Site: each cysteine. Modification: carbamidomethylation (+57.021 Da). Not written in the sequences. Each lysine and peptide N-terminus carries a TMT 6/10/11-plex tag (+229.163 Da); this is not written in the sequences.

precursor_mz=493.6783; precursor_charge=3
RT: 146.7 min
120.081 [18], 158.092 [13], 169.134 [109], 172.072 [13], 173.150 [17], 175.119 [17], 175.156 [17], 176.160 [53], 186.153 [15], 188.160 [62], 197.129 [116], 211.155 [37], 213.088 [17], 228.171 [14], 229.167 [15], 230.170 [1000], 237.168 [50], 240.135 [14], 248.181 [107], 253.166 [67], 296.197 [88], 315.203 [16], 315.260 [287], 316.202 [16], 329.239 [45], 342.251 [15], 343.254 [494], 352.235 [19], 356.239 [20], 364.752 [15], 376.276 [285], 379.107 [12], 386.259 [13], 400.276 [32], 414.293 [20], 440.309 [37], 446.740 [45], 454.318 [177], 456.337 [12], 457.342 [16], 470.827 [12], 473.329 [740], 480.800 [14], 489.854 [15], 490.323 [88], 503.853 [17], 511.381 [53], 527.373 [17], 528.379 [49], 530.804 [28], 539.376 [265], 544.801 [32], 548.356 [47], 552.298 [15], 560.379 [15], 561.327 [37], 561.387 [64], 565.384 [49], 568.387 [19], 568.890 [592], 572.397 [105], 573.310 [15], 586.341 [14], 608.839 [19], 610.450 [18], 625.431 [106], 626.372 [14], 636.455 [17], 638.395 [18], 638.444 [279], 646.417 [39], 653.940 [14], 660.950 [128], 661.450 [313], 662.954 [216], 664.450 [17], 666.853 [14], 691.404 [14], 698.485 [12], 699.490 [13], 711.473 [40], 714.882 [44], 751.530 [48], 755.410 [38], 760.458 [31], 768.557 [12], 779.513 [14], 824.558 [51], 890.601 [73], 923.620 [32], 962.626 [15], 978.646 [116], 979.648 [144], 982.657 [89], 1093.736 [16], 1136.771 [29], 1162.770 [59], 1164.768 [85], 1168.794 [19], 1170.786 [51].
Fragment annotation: 169.134: int PV-CO; 197.129: int PV; 230.170: whole tag; 237.168: y2++; 296.197: int PVV; 315.260: a1; 343.254: b1; 356.239: y4-NH3++; 364.752: y4++; 376.276: y1; 440.309: b2; 454.318: b6++; 470.827: y6++; 473.329: y2; 503.853: b7++; 511.381: a3; 539.376: b3; 560.379: y8-NH3++; 565.384: int PVVIR; 568.890: y8++; 572.397: y3; 610.450: a4; 638.444: b4; 664.450: int PVVIRV; 711.473: y4-NH3; 751.530: b5; 824.558: y5-NH3; 890.601: b6-NH3; 923.620: y6-NH3; 1136.771: y8
Proposed peptide: LPVVIRVPK
Confidence: firm, 99%
Modified residues: only the fixed ones; Share of listed intensity explained: 64%; Cleavages seen: 8 of 8; Source protein: Signal peptide peptidase-like 2A (SPPL2A, Q8TCT8); Residues: 383-391; Species: Homo sapiens; Neutral mass: 1478.013 Da; Order not shown by the fragments: none

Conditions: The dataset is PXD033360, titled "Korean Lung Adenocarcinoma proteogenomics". Material from Homo sapiens was analysed. Recorded for this sample: material: lung tissue; clinical group: never-smoker lung adenocarcinoma without EGFR or ALK alteration; extract: tryptic peptides, high-pH reversed-phase fraction, global proteome; fraction: 12. Digestion protease: trypsin. Instrument: Q Exactive, HCD.